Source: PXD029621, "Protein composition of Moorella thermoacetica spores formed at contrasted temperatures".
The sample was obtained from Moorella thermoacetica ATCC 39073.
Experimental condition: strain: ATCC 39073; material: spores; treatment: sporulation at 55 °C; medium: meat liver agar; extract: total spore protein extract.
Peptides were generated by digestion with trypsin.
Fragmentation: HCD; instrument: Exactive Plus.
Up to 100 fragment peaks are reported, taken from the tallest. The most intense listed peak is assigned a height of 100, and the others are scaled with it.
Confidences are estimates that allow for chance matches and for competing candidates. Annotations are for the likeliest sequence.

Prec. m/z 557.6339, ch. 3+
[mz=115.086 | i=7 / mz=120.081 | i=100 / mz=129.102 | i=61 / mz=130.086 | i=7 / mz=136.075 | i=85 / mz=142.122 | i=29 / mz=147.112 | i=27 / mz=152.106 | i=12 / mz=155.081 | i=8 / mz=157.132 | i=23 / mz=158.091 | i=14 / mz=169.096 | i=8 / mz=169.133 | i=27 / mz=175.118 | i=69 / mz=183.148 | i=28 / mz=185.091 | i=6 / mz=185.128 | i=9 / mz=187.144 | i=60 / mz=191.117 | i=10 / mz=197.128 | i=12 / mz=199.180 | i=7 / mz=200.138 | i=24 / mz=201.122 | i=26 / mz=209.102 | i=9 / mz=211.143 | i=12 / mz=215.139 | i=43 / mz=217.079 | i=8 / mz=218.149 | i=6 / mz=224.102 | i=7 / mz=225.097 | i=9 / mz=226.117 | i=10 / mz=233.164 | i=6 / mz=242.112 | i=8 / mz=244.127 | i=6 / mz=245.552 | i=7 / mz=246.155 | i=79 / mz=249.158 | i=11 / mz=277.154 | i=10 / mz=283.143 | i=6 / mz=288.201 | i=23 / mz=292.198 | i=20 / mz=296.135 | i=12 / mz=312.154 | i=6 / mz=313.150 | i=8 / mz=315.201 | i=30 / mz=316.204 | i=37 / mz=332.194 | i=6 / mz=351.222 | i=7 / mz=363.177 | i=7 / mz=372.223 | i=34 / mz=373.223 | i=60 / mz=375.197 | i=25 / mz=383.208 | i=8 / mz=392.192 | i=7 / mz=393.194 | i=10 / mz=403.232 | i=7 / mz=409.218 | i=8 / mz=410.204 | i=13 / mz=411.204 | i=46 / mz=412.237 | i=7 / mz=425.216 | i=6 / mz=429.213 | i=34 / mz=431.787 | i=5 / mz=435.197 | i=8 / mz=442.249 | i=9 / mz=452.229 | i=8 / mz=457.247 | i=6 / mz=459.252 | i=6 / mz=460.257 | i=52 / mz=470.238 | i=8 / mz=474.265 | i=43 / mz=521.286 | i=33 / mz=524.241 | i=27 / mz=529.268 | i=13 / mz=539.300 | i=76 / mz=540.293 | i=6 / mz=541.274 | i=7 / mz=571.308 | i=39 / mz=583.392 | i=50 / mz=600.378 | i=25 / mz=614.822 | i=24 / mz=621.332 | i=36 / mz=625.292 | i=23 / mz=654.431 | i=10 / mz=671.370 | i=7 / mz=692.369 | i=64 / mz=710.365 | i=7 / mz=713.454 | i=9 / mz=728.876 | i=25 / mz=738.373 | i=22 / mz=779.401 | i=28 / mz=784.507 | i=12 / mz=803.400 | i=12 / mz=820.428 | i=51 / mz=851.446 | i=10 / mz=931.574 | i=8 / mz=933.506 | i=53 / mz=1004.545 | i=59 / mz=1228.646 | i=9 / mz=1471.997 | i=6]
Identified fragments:
120.08 → imm. F
158.09 → y1-NH3
175.12 → y1
187.14 → a2
197.13 → b2-H2O
201.12 → int(IS)
209.10 → int(HA)
215.14 → b2
217.08 → int(TD)
225.10 → int(SH)
246.16 → y2
296.14 → int(SHA)
312.15 → b3-H2O
375.20 → y3
409.22 → int(ISHA)
474.27 → y4
571.31 → y10++
614.82 → y11++
621.33 → y5
671.37 → y12++
692.37 → y6
728.88 → y13++
738.37 → b7
779.40 → y14++
803.40 → y7-NH3
820.43 → y7
933.51 → y8
1004.55 → y9
1228.65 → y11
Call: LTDISHAIQAFVEAR
Confidence: 0.99
Modified residues: none | Chemical formula: C74H119N21O23 | Cleavages seen: 14 of 14 | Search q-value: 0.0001 | Precursor neutral mass: 1669.880 Da
Apparently also in the isolation window: AIFALGVLGVR, charge 2, m/z 558.35; its peaks: b2 185.13, b3 332.19, b4 403.23, y6 600.38, y9 931.57